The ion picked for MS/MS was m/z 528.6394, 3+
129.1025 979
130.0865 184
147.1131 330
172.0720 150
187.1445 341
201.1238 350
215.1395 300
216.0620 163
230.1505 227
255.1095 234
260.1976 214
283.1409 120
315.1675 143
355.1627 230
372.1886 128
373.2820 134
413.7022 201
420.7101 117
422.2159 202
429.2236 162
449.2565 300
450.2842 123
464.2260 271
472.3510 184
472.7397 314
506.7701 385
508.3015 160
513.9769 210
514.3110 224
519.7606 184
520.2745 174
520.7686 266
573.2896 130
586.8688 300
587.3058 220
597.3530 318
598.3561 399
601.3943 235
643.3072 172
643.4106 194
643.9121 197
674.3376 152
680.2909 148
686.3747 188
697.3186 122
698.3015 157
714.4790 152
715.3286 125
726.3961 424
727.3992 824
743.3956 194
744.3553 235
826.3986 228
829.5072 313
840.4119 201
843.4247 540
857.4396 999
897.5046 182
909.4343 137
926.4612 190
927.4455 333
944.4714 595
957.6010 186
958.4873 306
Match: no reliable match
Measured neutral mass: 1582.896 Da

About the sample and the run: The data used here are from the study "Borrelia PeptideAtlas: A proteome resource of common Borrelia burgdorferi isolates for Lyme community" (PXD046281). Organism: Borreliella burgdorferi. Sample conditions: run type: fraction series; strain: B31-5A4; extract: total proteome, high pH reversed-phase fractionation; fraction: fraction 1.